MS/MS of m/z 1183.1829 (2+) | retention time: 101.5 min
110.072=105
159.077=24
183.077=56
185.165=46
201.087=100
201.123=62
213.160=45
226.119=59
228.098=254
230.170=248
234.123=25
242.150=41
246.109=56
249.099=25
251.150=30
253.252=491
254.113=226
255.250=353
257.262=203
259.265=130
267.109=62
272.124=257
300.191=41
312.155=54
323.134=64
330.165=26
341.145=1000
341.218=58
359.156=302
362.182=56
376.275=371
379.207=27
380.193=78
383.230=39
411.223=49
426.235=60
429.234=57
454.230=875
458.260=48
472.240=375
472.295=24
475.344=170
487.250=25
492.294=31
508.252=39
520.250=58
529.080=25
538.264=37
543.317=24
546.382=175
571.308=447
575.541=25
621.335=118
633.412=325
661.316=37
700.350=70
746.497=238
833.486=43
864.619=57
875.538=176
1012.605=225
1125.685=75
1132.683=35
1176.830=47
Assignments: 376.275 y1 +K(+229.16); 475.344 y2 +V; 546.382 y3 +A; 633.412 y4 +S; 746.497 y5 +I; 875.538 y6 +E; 1012.605 y7 +H; 1125.685 y8 +L; 201.087 b2 +(+42.01)-AS; 272.124 b3 +A; 359.156 b4 +S; 472.240 b5 +L; 571.308 b6 +V; 700.350 b7 +E; 183.077 b2-H2O; 254.113 b3-H2O; 341.145 b4-H2O; 454.230 b5-H2O; 543.317 a6; 159.077 SA internal; 185.165 LV-CO internal; 201.123 SL internal; 213.160 LV internal; 228.098 SAS-H2O internal; 242.150 LQ internal; 246.109 SAS internal; 249.099 HE-H2O internal; 251.150 LH internal; 267.109 HE internal; 300.191 SLV internal; 312.155 ESL-H2O internal; 330.165 ESL internal; 341.218 VLQ internal; 362.182 LHE-H2O internal; 379.207 QLH internal; 380.193 LHE internal; 429.234 SLVE internal; 492.294 LQLH internal; 508.252 QLHE internal; 110.072 immonium H; 230.170 whole tag
Leading candidate: (+42.01)-ASASLVESLVLQLHEISAVK(+229.16) - 99%
Modifications: acetylation on the N-terminus and a TMT 6/10/11-plex tag on K20
Molecular formula: C103[13C]4H182N25[15N]O33
Monoisotopic mass: 2364.3467 Da
Precursor mass error: +1.9 ppm
Explained intensity: 77%
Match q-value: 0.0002
Order not shown by the fragments: A1-S2, S8-Q12

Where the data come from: The material is from Lathyrus oleraceus subsp. oleraceus. Yellow pea seeds were treated with radio frequency processing and the protein isolate was analysed by TMT-labelled global proteomics. Runs are fractions of two TMT plexes; the mixed conditions are labelled within each run. Recorded for this sample: material: seed protein isolate. Proteins were digested with trypsin. Instrument for these spectra: Q Exactive.